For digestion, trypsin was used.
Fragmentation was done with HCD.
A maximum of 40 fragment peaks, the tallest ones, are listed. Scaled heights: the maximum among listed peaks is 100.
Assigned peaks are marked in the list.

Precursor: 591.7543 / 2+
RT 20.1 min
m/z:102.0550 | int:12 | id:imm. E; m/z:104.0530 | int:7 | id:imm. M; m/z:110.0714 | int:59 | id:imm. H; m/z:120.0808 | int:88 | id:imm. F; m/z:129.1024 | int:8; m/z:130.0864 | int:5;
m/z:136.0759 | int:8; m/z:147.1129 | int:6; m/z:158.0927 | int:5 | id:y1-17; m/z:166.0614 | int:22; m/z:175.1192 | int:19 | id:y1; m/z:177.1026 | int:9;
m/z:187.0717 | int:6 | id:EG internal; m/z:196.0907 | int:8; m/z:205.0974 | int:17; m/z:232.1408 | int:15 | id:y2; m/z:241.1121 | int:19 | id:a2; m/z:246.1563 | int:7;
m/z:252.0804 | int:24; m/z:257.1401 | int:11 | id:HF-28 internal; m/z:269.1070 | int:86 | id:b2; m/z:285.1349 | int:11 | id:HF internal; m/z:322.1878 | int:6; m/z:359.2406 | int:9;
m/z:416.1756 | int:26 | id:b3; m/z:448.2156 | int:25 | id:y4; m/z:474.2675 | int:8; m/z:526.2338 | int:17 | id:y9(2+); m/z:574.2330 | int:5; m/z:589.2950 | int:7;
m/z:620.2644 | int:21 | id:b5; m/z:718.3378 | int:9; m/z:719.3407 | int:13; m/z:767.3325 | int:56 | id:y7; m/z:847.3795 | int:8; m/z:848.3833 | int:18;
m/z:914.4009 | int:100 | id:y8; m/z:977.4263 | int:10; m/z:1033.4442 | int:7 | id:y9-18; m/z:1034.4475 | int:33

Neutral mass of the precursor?
In daltons, 1181.494, from (m/z − 1.00728) × 2.

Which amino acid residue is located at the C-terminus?
Arginine (R).

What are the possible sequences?
MHFFGDSEGR (high, 99%)
Probable co-eluting peptide: FGEEEDDIAR [z=2] - b2 at 205.10, y2 at 246.16, y3 at 359.24, y4 at 474.27, y5 at 589.30, y6 at 718.34, y7 at 847.38